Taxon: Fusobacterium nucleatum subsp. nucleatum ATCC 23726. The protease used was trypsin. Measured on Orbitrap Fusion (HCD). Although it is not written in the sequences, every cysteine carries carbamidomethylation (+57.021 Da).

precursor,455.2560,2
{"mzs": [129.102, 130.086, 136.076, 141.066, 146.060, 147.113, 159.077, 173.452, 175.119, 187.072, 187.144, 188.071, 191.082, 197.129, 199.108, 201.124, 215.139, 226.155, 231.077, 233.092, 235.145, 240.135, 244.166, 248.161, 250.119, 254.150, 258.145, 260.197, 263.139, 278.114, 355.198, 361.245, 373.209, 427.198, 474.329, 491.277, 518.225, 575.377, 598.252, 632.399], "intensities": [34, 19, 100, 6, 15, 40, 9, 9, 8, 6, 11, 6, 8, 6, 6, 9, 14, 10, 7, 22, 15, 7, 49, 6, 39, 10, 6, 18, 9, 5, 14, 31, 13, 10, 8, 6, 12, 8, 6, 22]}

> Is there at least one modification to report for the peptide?
None.

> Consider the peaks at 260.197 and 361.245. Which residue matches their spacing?
The difference is 101.048, which corresponds to threonine (T), residue mass 101.048.

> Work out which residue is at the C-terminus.
Lysine (K).

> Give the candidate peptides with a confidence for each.
NYGTITLK
Confidence: 99%

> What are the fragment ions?
mz,ion
129.102,y1-H2O
130.086,y1-NH3
136.076,imm. Y
141.066,int GT-H2O
147.113,y1
159.077,int GT
187.144,int TI-CO
197.129,int TI-H2O
215.139,int TI
250.119,a2
260.197,y2
278.114,b2
361.245,y3
373.209,int GTIT
474.329,y4
575.377,y5
632.399,y6

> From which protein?
Autotransporter beta-domain protein (HMPREF0397_1159, D5RD74), residues 1750 to 1757.

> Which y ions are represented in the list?
y1, y2, y3, y4, y5 and y6.

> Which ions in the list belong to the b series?
b2.

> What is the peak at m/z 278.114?
The peak at m/z 278.114 is the ion b2, which here means the first 2 residues (NY), charge 1+.